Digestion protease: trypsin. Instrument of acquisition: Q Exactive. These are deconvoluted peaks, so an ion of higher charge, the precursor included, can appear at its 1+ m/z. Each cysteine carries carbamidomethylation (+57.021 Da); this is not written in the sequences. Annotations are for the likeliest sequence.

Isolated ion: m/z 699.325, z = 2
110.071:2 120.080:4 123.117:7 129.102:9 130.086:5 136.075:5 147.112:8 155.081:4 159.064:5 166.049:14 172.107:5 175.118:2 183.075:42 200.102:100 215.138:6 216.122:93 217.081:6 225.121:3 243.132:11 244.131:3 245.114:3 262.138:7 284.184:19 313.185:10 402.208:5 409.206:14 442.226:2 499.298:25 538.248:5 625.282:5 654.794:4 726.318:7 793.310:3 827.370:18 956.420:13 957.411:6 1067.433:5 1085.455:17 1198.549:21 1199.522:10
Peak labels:
y1 +K	147.11
y2 +D	262.14
y3 +F	409.21
y4 +E	538.25
y5 +S	625.28
y6 +T	726.32
y7 +T	827.37
y8 +E	956.42
y9 +E	1085.46
y10 +L	1198.55
b2 +AQ	200.10
b3 +L	313.19
b4 +E	442.23
y1-H2O	129.10
y1-NH3	130.09
y2-H2O	244.13
y2-NH3	245.11
y11-H2O++	654.79
b2-NH3	183.08
a2	172.11
internal-LE-CO	215.14
internal-SE	217.08
internal-LE-H2O	225.12
internal-LE	243.13
immonium F	120.08
First choice: AQLEETTSEFDK
Estimated confidence: 99%
Runners-up: none in contention
Intensity explained: 61% | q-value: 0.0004 | Precursor neutral mass: 1396.635 Da | Order not shown by the fragments: A1-Q2